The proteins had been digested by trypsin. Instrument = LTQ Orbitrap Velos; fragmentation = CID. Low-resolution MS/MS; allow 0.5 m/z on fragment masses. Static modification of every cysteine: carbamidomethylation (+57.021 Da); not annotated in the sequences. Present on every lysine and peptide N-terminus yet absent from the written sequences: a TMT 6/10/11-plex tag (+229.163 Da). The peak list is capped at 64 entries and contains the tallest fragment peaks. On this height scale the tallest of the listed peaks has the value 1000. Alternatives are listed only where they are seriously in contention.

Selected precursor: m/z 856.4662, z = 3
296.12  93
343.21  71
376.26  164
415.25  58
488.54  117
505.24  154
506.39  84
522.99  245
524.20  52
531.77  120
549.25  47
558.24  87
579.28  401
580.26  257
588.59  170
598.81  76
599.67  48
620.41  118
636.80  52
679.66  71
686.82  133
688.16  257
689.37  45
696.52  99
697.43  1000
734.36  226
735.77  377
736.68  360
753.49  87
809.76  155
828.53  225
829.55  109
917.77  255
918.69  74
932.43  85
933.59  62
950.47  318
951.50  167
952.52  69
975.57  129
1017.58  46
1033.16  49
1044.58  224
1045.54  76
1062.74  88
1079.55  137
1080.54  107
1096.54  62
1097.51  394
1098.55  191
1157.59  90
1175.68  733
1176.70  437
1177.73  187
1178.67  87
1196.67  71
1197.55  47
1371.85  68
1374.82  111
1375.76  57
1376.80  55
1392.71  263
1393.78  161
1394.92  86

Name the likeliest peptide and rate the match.
LPSGLMFSLPVVFDTNDEK
Confidence: 0.99

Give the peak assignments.
343.21 b1
376.26 y1
505.24 y2
549.25 y7^2+
579.28 b9-18^2+
588.59 b9^2+
598.81 y8^2+
620.41 y3
636.80 b10^2+
686.82 b11^2+
697.43 b5
734.36 y4
735.77 b12^2+
753.49 y11^2+
809.76 b13^2+
828.53 b6
829.55 b6 iso1
917.77 b15^2+
932.43 y6-18
933.59 y6-18 iso1
950.47 y6
951.50 y6 iso1
975.57 b7
1044.58 b8-18
1045.54 b8-18 iso1
1079.55 y7-18
1080.54 y7-18 iso1
1096.54 b18^2+
1097.51 y7
1098.55 y7 iso1
1175.68 b9
1176.70 b9 iso1
1196.67 y8
1197.55 y8 iso1
1371.85 b11
1392.71 y10
1393.78 y10 iso1

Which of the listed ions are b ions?
b1, b5, b6, b7, b9, b10, b11, b12, b13, b15 and b18.

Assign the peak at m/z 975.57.
That peak, m/z 975.57, is b7: the first 7 residues (LPSGLMF), charge 1+.